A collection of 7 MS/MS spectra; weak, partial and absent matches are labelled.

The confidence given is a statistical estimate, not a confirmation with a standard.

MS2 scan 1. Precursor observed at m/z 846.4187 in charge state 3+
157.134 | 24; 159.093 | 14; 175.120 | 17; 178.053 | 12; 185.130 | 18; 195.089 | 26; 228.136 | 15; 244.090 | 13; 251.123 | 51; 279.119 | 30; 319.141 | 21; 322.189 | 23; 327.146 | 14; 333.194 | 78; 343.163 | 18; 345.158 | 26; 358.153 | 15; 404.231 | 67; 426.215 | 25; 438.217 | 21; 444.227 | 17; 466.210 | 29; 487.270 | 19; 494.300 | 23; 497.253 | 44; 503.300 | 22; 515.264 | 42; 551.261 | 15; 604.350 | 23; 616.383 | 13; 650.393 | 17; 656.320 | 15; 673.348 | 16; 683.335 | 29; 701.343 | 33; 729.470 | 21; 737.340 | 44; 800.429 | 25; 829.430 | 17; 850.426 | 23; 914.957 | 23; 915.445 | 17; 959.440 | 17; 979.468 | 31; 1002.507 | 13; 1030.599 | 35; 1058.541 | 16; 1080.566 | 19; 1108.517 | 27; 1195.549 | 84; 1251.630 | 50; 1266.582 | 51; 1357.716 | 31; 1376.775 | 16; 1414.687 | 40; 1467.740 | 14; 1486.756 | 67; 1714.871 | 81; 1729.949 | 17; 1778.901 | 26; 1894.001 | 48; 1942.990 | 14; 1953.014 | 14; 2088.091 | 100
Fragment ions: 1251.630 is y(12), 1414.687 is y(13), 494.300 is y(4), 1080.566 is y(10), 650.393 is y(6)
Candidates:
#1 HFMLSVKMFYGNSDDIGVFLSK via the M+2 peak (0.60)
Precursor neutral mass: 2536.234 Da (M+2 peak)

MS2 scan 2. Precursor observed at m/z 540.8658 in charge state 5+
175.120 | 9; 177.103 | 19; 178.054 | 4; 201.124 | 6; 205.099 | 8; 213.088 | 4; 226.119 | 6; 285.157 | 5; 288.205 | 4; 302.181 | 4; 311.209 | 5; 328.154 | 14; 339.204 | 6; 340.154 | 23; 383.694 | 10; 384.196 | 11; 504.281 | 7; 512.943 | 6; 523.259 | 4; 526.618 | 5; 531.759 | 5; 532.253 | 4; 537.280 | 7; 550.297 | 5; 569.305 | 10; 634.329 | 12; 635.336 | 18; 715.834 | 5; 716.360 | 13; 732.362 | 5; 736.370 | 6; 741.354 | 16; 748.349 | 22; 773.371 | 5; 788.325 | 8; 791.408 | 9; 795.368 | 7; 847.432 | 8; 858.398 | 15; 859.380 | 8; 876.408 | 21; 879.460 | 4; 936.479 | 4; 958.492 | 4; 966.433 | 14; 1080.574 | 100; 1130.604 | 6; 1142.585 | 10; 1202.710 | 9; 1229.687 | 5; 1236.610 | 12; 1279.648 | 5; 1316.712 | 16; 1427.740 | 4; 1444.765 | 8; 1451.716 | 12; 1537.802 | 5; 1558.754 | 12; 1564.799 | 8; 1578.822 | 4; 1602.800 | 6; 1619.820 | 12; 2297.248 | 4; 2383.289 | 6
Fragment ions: 716.360 is y(6), 1451.716 is b(12)-H2O, 569.305 is y(5), 1564.799 is b(13)-H2O, 285.157 is y(5)++, 958.492 is y(8)
Candidates:
#1 (cam)-EEFKPNKPKPC(cam)GLC(cam)NQFGHEVK (0.10)
#2 EEFKPNKPK(cam)PC(cam)GLC(cam)NQFGHEVK (0.10)
#3 EEFK(cam)PNKPKPC(cam)GLC(cam)NQFGHEVK (0.05)
#4 EEFKPNK(cam)PKPC(cam)GLC(cam)NQFGHEVK (0.05)
Precursor neutral mass: 2699.293 Da

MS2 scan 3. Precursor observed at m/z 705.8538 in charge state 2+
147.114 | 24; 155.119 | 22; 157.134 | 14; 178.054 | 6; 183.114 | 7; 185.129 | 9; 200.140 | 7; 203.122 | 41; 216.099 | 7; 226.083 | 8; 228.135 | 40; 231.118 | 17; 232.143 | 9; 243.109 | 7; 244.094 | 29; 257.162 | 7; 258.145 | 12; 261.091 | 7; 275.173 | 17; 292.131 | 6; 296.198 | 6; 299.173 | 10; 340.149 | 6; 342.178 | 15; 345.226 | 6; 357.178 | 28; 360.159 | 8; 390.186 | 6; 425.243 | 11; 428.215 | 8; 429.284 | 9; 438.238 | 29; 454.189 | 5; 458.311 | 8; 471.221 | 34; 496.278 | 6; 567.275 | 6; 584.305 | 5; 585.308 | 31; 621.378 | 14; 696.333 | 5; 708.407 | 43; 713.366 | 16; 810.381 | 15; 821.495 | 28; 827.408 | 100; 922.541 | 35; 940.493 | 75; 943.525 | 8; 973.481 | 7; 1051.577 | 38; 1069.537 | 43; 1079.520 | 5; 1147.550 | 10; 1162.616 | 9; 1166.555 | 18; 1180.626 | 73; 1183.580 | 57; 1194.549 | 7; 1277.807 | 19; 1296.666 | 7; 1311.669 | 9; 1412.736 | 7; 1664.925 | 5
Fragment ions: 827.408 is y(6), 940.493 is y(7), 1183.580 is y(9), 1069.537 is y(8), 228.135 is b(2), 471.221 is b(4), 585.308 is y(4), 438.238 is y(3), 244.094 is NE internal, 357.178 is LNE internal, 147.114 is y(1), 1166.555 is y(9)-NH3, 275.173 is y(2), 713.366 is y(5), 342.178 is b(3), 810.381 is y(6)-NH3, 258.145 is y(2)-NH3, 226.083 is NE-H2O internal, 1296.666 is y(10), 973.481 is b(8), 243.109 is NQ internal, 257.162 is y(2)-H2O, 200.140 is a(2), 216.099 is NE-CO internal, 567.275 is b(5)-NH3, 292.131 is YQ internal, 584.305 is b(5), 696.333 is y(5)-NH3
Candidates:
#1 (carb)-ALNEINQFYQK (0.80)
Precursor neutral mass: 1409.693 Da

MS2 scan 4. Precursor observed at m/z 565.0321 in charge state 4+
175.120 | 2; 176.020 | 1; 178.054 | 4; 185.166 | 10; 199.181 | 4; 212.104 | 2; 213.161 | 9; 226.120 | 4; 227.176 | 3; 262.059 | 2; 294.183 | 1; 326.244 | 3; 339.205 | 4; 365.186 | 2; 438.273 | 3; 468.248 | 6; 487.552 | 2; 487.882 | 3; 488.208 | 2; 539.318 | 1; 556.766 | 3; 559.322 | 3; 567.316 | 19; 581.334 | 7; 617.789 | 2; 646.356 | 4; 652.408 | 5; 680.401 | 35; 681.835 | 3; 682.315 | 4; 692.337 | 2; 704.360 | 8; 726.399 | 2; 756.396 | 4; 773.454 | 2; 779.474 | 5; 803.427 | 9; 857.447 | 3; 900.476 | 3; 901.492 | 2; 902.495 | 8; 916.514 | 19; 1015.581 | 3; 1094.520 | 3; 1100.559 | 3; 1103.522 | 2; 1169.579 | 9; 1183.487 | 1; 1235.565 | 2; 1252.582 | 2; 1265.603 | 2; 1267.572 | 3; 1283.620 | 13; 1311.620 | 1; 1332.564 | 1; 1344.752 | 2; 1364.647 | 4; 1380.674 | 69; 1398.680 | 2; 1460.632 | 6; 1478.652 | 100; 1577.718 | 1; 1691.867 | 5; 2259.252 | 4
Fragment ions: 1478.652 is y(12), 1380.674 is y(12)-H3PO4, 680.401 is b(6), 567.316 is b(5), 1283.620 is y(11)-H3PO4, 185.166 is IV-CO internal, 213.161 is IV internal, 1169.579 is y(10)-H3PO4, 581.334 is PQLEI internal, 468.248 is PQLE internal, 1460.632 is y(12)-H2O, 652.408 is a(6), 779.474 is b(7), 339.205 is PQL internal, 226.120 is PQ internal, 1100.559 is y(9), 438.273 is b(4), 900.476 is y(7), 365.186 is y(3), 212.104 is PN internal, 1577.718 is y(13), 539.318 is a(5)
Candidates:
#1 VPQLEIVPNS(ph)AEERLHSMK (0.98)
Molecular formula: C94H158N27O33PS | Bond coverage: 7 of 18 | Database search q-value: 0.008 | Precursor neutral mass: 2256.099 Da

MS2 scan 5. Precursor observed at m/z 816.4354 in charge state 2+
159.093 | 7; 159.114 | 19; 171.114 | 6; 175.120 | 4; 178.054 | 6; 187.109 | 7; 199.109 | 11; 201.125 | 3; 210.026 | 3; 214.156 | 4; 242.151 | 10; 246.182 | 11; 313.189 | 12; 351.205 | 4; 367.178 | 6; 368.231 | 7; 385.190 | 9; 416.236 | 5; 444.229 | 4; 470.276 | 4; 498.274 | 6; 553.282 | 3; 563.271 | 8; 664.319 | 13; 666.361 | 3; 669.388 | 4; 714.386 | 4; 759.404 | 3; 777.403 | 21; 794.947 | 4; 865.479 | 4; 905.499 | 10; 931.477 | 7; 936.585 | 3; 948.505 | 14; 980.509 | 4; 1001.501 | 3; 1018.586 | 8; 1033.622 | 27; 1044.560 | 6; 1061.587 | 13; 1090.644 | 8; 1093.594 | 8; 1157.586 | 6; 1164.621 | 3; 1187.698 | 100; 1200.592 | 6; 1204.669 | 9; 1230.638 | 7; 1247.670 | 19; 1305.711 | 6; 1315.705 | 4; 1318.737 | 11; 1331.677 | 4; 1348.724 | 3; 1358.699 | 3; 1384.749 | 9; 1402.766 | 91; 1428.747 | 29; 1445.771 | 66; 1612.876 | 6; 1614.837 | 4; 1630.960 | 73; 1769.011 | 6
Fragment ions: 1445.771 is y(12), 1428.747 is y(12)-NH3, 777.403 is y(7), 159.114 is a(2), 1247.670 is y(10), 948.505 is y(8), 1061.587 is y(9), 664.319 is y(6), 246.182 is y(2), 385.190 is PTW internal, 563.271 is y(5), 931.477 is y(8)-NH3, 187.109 is b(2), 1230.638 is y(10)-NH3, 159.093 is imm. W, 1044.560 is y(9)-NH3, 367.178 is PTW-H2O internal, 498.274 is PTWL internal, 714.386 is y(12)-H2O++, 666.361 is b(6)-H2O, 553.282 is b(5)-H2O, 1348.724 is y(11)
Candidates:
#1 SVPTWLK(carb)LTSDDVK (0.90)
Molecular formula: C73H118N18O24 | Bond coverage: 9 of 13 | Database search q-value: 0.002 | Precursor neutral mass: 1630.856 Da

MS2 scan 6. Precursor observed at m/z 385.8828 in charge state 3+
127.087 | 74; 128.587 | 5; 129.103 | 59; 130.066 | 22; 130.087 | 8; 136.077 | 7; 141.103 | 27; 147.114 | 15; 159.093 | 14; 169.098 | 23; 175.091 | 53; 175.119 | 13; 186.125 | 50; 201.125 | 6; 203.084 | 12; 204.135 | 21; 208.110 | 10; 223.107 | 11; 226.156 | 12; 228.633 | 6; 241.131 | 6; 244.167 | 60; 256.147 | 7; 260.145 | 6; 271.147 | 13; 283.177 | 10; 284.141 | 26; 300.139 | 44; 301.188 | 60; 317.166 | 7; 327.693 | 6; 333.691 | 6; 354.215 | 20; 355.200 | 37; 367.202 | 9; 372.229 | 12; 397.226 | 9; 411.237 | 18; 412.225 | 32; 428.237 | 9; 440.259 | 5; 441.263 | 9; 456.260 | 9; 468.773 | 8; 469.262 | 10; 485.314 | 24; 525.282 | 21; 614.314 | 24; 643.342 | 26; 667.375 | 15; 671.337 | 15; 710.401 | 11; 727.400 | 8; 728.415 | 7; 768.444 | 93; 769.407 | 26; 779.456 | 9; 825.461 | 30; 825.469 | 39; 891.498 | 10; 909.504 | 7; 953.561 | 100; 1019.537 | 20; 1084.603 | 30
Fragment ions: -
Candidates: unassigned
Precursor neutral mass: 1154.627 Da

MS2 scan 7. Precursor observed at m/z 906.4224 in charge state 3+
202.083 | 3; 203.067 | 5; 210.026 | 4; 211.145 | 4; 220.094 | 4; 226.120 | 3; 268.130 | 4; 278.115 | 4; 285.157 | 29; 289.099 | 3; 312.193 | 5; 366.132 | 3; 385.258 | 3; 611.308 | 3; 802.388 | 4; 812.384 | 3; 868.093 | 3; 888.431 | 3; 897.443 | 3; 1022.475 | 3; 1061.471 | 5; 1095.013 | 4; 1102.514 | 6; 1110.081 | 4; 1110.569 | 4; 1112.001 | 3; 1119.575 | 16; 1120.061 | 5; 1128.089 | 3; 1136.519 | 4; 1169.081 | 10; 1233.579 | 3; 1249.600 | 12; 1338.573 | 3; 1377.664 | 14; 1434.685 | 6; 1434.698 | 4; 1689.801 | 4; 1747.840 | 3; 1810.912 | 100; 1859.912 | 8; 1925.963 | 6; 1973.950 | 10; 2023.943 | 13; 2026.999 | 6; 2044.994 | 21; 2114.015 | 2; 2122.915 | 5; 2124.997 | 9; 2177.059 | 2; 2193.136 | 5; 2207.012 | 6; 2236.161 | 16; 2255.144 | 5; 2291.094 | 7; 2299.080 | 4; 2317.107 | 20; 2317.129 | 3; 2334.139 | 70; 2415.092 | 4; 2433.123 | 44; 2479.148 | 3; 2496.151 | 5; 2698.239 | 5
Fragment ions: 285.157 is GLN internal, 2044.994 is b(21), 1377.664 is b(13), 1249.600 is b(12), 1973.950 is b(20), 1859.912 is b(19), 1434.685 is b(14), 2026.999 is b(21)-H2O, 2496.151 is b(24), 203.067 is y(2)-NH3, 802.388 is b(7), 220.094 is y(2), 1136.519 is b(11), 278.115 is GYG internal, 1689.801 is b(17), 226.120 is GPA internal, 202.083 is y(2)-H2O, 1022.475 is b(9), 1338.573 is y(13), 366.132 is y(3)-NH3
Candidates:
#1 SKQHSSFGYGGLQGPASGLNAC(cam)QYNS via the M+2 peak (0.90)
Molecular formula: C115H171N35O40S | Bond coverage: 11 of 25 | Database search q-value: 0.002 | Precursor neutral mass: 2716.245 Da (M+2 peak)

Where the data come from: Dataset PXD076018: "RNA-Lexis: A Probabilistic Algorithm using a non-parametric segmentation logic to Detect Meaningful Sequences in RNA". The biological material was derived from Homo sapiens. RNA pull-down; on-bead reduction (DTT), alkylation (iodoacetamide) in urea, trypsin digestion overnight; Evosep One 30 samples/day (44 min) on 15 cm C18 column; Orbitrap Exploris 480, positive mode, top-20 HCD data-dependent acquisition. Proteins were digested with trypsin. MS instrument: Orbitrap Exploris 480. Multiply charged fragments may be listed at their singly charged m/z, since the data were charge-deconvoluted.